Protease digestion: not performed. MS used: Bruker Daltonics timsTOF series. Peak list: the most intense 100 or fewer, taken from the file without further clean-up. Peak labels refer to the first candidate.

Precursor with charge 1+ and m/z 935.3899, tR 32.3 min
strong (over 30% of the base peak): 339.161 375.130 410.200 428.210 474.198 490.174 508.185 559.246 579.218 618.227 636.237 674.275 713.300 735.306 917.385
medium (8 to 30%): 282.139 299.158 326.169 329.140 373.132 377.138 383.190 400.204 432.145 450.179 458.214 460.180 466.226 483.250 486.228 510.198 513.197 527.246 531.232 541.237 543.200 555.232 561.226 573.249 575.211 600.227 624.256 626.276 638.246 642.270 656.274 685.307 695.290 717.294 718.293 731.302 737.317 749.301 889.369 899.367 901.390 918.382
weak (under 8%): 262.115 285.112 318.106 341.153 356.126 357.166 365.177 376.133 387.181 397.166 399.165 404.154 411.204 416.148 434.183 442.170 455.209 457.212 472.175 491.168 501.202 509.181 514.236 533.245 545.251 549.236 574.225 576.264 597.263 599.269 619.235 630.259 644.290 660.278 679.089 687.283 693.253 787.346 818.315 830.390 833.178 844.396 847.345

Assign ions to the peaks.
y2 +GW 262.12 | y3 +D 377.14 | y4 +M 508.19 | y5 +A 579.22 | y6 +G 636.24 | y7 +V 735.31 | b4 357.17 | b5 +A 428.21 | b6 +M 559.25 | b7 +D 674.28 | b8 +G 731.30 | y4-H2O 490.17 | y6-H2O 618.23 | y7-H2O 717.29 | b4-H2O 339.16 | b5-H2O 410.20 | b6-H2O 541.24 | b7-H2O 656.27 | b8-H2O 713.30 | prec-H2O 917.39 | internal AMD 318.11 | internal GAMD 375.13 | internal GAMD iso1 376.13 | b5-H2O iso1 411.20 | y4 iso1 509.18 | y6-H2O iso1 619.24 | prec-H2O iso1 918.38

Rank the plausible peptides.
EAVGAMDGW - confident, 99%

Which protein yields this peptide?
E3 ubiquitin-protein ligase TRIM52 (TRIM52, Q96A61), residues 70 to 78.